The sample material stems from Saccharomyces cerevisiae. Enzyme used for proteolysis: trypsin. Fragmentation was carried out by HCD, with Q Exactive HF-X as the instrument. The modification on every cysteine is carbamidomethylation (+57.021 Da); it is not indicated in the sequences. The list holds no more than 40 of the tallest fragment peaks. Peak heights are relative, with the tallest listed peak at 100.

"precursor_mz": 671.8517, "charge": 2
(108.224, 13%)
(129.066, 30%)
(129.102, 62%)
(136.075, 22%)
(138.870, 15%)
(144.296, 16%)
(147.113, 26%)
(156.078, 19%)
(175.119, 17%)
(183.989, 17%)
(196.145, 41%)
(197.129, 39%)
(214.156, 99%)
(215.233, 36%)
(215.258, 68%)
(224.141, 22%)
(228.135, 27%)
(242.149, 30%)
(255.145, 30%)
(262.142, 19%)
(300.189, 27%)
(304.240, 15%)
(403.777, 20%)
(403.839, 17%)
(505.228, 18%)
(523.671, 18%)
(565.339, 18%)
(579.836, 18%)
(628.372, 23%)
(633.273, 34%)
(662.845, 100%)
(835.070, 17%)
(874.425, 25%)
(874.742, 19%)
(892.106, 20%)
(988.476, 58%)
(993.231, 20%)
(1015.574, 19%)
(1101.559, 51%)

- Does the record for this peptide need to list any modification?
  No modifications to list.

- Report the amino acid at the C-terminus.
  K, lysine.

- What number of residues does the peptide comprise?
  The peptide has 11 residues.

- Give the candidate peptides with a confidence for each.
  QILNLQQENDK
Confidence: high

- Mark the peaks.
  y1-H2O (129.102), y1 (147.113), a2 (214.156), b2-H2O (224.141), internal LN (228.135), b2 (242.149), y2 (262.142), y4 (505.228), b5-NH3 (565.339), y5 (633.273), prec-H2O^2 (662.845), y7 (874.425), y8 (988.476), y9 (1101.559)

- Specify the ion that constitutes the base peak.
  At m/z 662.845: prec-H2O^2, corresponding to the whole peptide after loss of water.